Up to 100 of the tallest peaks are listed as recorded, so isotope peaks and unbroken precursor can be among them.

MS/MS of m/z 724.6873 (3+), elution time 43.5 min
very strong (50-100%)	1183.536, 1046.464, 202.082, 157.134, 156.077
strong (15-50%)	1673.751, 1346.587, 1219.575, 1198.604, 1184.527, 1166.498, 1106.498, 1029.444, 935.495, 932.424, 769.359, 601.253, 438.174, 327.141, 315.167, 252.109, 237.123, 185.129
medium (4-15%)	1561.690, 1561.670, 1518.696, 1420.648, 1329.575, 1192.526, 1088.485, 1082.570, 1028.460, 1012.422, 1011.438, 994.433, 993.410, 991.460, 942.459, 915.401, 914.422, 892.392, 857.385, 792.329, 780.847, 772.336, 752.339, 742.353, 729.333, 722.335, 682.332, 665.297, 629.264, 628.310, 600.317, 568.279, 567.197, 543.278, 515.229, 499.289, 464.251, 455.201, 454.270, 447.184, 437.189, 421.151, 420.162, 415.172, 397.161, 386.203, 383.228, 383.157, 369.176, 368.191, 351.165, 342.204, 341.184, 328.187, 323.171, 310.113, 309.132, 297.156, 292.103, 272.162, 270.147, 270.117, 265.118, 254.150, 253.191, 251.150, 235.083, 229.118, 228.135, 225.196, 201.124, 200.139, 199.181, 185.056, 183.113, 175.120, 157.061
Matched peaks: 157.13 [a2], 1183.54 [y10], 202.08 [internal SN], 156.08 [y1], 1046.46 [y9], 315.17 [internal LSN], 185.13 [b2], 1346.59 [y11], 1166.50 [y10-NH3], 1029.44 [y9-NH3], 327.14 [y3], 769.36 [y7], 438.17 [y4-NH3], 932.42 [y8], 1673.75 [y14], 252.11 [y2-H2O], 682.33 [y6], 437.19 [y4-H2O], 415.17 [internal YHN], 1028.46 [y9-H2O], 200.14 [internal NL-CO], 915.40 [y8-NH3], 568.28 [y5], 270.12 [y2], 455.20 [y4], 665.30 [y6-NH3], 228.14 [internal NL], 297.16 [internal LSN-H2O], 1329.58 [y11-NH3], 310.11 [y3-NH3], 499.29 [b5], 752.34 [y7-NH3], 342.20 [internal LID], 369.18 [b4-NH3], 229.12 [internal ID], 368.19 [b4-H2O], 914.42 [y8-H2O], 515.23 [y9-NH3++], 772.34 [y13-NH3++], 386.20 [b4], 328.19 [internal IDV], 272.16 [b3], 254.15 [b3-H2O], 780.85 [y13++], 309.13 [y3-H2O], 183.11 [internal LS-H2O], 201.12 [internal LS]
Best hit: ALSNLIDVYHNYSNIQGNH
Est. probability: 99%
Modified residues: none; Formula: C95H142N28O31; Matched intensity: 67%; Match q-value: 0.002; Protein's organism: Mus musculus; Measured neutral mass: 2171.040 Da; Order taken from the database: A1-L2, D7-V8

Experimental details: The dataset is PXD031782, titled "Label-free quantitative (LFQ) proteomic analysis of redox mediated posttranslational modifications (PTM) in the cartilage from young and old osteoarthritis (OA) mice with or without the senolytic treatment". Origin (species): Mus musculus. The study asks whether intra-articular senolytic treatment (UBX0101, a p53/MDM2 interaction inhibitor) changes oxidative post-translational modifications (advanced glycation and lipoxidation end products) and protein abundance in knee joint cartilage of young and aged mice with surgically induced osteoarthritis. Young (10 week) and aged (19 month) male mice received anterior cruciate ligament transection and then vehicle or UBX0101 injections, and cartilage proteins were analysed by label-free proteomics. Proteins were subjected to digestion with trypsin. The measurements were made on Q Exactive HF.